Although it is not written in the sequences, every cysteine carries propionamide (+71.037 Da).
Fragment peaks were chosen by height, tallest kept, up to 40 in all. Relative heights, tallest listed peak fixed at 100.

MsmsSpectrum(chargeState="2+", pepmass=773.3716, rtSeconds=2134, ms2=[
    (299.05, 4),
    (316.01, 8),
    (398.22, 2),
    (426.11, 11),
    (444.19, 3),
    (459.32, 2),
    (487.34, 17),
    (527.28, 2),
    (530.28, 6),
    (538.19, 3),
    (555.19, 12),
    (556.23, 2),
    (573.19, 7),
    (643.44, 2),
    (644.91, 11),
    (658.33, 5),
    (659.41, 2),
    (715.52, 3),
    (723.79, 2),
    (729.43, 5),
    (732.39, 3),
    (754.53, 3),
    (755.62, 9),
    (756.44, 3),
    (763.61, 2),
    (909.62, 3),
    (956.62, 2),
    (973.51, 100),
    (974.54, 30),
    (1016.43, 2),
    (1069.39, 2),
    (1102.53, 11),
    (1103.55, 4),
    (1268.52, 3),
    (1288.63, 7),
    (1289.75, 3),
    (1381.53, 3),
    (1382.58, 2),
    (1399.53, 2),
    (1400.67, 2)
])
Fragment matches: {"459.32": "y4", "530.28": "y5 +A", "658.33": "y6 +Q", "729.43": "y7 +A", "973.51": "y9 +PM[Oxidation]", "487.34": "y9^2", "1102.53": "y10 +E", "1288.63": "y11 +W", "644.91": "y11^2", "444.19": "b3 +EQW", "573.19": "b4 +E", "1016.43": "b8", "1399.53": "b12", "426.11": "b3-H2O", "555.19": "b4-H2O", "1069.39": "b9-H2O", "1268.52": "b11-H2O", "1381.53": "b12-H2O", "659.41": "y6 M+1", "974.54": "y9 M+1", "1103.55": "y10 M+1", "1289.75": "y11 M+1", "1400.67": "b12 M+1"}
Peptide call: EQWEPM[Oxidation]AQAQALK - 99%
Modifications: oxidation on M6 | Calculated mass: 1544.7293 Da | Precursor neutral mass: 1544.729 Da

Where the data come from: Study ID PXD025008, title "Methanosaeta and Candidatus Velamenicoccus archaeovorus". Proteolytic enzyme: trypsin. Setup: LTQ Orbitrap Velos, CID. Expect fragment mass errors of up to 0.5 m/z.